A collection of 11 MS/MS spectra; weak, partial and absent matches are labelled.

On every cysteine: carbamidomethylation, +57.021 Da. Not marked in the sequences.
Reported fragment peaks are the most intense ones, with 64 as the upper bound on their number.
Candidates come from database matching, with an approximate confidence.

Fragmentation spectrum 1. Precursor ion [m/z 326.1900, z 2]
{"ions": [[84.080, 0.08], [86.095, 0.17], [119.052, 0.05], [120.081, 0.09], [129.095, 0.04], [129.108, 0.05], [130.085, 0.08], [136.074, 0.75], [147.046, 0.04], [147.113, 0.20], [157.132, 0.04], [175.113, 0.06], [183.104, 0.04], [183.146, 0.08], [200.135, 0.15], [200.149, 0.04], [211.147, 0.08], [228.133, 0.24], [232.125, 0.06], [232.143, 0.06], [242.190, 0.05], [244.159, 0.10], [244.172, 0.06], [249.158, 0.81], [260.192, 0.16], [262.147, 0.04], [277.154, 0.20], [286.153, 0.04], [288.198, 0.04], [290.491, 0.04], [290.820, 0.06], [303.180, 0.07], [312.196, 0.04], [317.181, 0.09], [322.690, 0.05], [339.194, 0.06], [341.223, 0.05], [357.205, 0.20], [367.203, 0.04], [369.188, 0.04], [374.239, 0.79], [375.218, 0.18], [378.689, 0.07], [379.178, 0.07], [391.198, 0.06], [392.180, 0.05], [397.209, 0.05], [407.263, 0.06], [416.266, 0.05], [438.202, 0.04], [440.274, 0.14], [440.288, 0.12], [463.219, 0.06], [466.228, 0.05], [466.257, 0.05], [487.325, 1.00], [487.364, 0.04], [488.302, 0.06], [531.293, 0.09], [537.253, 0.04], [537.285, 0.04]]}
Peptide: no reliable match

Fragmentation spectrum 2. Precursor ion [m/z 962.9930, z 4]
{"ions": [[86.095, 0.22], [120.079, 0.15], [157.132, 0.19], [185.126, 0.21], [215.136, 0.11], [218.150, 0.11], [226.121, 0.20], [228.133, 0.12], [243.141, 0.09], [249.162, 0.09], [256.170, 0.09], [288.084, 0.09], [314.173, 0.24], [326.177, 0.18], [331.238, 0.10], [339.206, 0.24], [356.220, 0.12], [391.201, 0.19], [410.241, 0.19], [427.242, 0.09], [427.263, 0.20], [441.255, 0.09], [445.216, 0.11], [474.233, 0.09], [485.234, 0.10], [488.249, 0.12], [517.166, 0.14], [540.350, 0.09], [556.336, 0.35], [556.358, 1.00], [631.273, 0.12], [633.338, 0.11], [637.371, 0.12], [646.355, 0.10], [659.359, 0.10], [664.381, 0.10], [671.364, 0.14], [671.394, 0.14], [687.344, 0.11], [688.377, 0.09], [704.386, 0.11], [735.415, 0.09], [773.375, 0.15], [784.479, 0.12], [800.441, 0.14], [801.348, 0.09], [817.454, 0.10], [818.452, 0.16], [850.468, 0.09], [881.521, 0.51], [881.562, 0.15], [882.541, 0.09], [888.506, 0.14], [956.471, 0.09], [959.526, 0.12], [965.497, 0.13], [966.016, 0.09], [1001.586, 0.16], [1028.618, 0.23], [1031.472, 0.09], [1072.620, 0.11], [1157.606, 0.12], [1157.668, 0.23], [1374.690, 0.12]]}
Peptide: unknown

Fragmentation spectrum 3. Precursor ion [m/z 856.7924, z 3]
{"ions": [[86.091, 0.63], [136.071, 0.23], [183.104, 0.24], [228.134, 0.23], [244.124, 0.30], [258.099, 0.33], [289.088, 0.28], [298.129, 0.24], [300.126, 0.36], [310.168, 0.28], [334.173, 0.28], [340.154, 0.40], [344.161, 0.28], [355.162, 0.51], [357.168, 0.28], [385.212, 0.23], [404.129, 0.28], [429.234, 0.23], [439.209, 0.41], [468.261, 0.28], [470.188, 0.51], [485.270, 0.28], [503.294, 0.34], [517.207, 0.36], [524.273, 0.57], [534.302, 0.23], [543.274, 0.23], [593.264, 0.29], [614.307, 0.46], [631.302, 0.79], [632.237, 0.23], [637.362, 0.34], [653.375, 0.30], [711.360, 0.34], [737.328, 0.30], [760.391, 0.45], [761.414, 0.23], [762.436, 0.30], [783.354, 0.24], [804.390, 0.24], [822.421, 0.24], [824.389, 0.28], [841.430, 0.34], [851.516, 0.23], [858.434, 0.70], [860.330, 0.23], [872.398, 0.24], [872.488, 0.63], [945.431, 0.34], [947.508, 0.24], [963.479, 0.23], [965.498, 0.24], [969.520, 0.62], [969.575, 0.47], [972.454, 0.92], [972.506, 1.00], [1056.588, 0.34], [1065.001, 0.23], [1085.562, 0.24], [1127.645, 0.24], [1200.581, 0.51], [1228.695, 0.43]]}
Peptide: no confident match

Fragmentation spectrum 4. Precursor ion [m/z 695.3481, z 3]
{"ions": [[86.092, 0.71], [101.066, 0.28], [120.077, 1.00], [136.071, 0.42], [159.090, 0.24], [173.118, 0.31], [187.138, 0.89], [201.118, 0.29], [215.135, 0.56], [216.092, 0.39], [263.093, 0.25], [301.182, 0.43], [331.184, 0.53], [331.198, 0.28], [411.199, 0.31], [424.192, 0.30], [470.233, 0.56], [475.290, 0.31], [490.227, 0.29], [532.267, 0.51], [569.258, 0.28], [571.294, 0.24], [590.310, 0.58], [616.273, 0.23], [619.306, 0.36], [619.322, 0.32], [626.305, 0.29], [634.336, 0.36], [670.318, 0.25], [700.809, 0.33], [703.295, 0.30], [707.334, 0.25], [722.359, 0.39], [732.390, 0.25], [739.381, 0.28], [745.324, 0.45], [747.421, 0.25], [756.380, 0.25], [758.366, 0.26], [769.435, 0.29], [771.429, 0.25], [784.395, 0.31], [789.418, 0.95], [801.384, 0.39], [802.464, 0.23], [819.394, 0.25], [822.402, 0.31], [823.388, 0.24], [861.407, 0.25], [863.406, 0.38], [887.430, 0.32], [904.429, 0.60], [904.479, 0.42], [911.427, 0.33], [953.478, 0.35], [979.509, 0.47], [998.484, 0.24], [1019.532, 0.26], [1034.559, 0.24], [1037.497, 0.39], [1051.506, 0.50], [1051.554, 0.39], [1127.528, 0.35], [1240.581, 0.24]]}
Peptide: TLFGTNLASQFDGLSSNPSK
ID confidence: probable, 90%
Assigned peaks:
y8: 789.418
y10: 1051.506
y6: 619.306
y3: 331.198
y7: 732.390

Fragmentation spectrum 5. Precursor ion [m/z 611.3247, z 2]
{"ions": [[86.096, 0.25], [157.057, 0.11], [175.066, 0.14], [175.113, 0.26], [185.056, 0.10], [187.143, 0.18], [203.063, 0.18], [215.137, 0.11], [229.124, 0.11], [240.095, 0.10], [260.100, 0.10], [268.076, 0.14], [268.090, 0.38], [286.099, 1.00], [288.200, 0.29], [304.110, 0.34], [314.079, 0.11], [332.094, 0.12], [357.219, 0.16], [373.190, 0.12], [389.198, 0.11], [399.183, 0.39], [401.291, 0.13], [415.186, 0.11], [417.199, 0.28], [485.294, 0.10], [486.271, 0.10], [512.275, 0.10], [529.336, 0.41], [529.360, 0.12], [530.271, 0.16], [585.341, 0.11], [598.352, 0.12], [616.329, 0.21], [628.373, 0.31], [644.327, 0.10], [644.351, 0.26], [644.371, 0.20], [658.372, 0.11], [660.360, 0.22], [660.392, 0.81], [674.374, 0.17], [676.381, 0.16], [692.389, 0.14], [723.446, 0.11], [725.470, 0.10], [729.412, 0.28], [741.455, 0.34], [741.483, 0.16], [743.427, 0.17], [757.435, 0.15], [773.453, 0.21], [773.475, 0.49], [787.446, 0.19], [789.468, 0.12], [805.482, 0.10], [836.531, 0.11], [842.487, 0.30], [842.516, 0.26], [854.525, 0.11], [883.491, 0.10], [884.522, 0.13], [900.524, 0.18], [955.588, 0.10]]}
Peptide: SDVDQLYLIR
ID confidence: outside chance, 35%
Runners-up: none of these [favoured, 65%]
Assigned peaks:
y2: 288.200
immonium L/I: 86.096
b2: 203.063
y3: 401.291
y6: 805.482
b2-H2O: 185.056

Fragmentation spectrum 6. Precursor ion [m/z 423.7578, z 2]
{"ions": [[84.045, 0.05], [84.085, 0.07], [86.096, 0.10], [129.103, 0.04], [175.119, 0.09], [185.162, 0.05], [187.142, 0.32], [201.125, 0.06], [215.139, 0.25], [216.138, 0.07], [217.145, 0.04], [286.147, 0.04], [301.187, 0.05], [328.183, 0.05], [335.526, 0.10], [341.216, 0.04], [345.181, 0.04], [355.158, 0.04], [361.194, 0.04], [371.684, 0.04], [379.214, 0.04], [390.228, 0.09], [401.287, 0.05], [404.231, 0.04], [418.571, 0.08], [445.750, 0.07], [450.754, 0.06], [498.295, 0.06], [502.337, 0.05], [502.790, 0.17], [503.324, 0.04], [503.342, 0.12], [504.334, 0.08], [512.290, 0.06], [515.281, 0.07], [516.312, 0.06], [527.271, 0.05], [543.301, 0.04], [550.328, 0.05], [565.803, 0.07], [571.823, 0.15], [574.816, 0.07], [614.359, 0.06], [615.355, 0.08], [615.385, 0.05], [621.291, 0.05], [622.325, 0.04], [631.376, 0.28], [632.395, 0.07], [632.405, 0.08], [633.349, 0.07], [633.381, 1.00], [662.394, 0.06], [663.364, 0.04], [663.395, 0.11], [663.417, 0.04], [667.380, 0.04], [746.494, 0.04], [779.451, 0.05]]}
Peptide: no confident match

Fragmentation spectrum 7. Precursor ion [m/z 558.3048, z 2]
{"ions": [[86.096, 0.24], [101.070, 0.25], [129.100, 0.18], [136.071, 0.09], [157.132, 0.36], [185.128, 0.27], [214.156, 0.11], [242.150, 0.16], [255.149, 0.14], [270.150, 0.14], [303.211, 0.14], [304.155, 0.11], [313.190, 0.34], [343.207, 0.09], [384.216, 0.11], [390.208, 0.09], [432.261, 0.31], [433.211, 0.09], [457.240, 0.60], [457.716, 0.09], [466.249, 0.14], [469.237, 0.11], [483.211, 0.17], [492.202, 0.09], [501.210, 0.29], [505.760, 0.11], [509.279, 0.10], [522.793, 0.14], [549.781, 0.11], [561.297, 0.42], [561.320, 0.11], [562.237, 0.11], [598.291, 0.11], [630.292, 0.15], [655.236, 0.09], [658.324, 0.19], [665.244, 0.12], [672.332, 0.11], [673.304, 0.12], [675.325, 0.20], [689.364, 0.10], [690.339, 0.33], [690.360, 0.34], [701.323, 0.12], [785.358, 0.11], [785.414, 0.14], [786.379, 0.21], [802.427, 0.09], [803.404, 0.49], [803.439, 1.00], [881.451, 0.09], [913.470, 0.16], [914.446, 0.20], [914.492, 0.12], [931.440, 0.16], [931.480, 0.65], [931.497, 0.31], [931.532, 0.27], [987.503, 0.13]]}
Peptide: ALQLEEERK
ID confidence: secure, 98%
Assigned peaks:
y6: 803.439
y7: 931.480
y7-H2O++: 457.240
y4: 561.297
a2: 157.132
b3: 313.190
y5: 690.339
y3: 432.261
b2: 185.128
immonium Q: 101.070
immonium L/I: 86.096
y7-NH3: 914.446
y7-H2O: 913.470
LQ internal: 242.150
y2: 303.211
y6-H2O: 785.414
y7++: 466.249
y8++: 522.793
y5-NH3: 673.304
LQ-CO internal: 214.156
y5-H2O: 672.332

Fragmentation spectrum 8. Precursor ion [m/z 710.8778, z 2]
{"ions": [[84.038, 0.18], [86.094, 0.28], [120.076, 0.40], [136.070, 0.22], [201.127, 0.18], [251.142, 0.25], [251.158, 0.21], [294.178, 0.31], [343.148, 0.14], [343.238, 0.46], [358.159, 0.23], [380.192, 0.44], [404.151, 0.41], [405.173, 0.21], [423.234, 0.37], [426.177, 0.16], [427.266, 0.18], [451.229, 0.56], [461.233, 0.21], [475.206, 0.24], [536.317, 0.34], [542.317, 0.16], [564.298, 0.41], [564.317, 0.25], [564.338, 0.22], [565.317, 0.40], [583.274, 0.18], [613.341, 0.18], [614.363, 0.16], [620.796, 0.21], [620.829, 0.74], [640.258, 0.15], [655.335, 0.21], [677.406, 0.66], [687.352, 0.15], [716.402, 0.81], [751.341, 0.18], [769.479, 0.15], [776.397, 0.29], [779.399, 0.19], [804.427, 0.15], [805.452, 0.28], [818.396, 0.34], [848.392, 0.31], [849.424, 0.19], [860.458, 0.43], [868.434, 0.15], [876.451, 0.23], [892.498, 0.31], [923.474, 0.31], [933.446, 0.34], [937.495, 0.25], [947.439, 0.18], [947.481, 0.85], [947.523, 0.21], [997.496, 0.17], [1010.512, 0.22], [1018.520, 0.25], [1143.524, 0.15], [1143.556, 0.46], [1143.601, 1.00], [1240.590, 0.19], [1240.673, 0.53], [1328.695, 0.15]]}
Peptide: none found

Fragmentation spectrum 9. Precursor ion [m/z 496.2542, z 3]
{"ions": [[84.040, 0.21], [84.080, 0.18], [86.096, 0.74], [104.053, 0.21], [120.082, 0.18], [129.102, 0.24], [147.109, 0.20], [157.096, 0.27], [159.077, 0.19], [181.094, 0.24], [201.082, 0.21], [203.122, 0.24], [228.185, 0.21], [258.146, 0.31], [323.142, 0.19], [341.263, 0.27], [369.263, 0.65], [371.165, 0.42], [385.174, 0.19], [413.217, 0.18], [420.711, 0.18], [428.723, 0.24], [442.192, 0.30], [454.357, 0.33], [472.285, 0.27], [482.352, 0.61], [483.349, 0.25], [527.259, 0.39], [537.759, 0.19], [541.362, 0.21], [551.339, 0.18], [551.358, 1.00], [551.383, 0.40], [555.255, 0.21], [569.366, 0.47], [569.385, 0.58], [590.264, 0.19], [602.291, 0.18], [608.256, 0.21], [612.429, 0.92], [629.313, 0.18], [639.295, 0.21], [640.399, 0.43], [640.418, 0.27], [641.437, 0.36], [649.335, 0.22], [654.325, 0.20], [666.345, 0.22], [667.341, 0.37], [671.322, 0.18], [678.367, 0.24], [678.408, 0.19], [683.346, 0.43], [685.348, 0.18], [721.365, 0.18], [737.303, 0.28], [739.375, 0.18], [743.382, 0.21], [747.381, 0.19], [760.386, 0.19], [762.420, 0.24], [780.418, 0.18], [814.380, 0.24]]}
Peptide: not identified

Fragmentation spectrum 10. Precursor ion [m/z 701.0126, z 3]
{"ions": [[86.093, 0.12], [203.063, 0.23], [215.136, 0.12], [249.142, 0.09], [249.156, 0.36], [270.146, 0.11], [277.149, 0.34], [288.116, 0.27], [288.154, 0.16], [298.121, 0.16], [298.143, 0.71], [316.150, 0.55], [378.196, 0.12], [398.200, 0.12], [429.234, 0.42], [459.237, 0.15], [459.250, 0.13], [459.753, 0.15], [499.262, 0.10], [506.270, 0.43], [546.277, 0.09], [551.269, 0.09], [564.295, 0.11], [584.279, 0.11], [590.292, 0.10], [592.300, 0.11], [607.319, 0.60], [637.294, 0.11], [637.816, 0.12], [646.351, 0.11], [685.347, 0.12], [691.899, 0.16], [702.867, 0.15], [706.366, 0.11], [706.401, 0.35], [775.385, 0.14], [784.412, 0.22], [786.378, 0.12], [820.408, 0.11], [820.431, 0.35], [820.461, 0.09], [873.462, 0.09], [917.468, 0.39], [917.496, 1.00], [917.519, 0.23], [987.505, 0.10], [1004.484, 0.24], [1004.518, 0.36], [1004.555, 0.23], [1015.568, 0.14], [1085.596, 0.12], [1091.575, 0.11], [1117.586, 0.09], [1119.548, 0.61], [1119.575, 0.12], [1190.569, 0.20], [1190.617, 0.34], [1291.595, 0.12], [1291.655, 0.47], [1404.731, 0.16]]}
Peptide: no peptide assigned

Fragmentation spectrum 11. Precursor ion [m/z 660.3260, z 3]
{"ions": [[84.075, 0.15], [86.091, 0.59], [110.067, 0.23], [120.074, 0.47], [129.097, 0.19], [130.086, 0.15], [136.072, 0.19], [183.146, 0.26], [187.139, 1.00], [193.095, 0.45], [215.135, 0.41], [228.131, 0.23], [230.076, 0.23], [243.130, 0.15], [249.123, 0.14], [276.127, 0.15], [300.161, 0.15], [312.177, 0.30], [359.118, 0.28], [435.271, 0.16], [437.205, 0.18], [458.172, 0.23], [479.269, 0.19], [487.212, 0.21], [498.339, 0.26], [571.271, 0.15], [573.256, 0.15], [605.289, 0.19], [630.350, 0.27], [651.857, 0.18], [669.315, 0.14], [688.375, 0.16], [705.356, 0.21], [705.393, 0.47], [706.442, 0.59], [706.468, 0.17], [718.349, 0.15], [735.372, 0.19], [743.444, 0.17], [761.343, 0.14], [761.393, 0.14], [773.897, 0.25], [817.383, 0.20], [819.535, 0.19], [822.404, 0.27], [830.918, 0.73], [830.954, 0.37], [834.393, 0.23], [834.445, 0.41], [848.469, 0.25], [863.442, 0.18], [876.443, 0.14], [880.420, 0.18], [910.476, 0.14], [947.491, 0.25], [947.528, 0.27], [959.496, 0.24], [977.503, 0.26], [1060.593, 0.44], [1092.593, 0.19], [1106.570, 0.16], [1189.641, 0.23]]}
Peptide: no reliable match

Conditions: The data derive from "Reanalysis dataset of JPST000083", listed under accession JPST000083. Taxonomy: Homo sapiens. Deep proteome profiling of a human induced pluripotent stem cell line by single-shot LC-MS/MS on a two-meter monolithic silica C18 capillary column without prefractionation. there are no experimental groups. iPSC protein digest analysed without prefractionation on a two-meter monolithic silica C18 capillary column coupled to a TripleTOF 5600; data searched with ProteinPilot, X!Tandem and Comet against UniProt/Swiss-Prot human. The protease used was trypsin. Note that the instrument was TripleTOF 5600.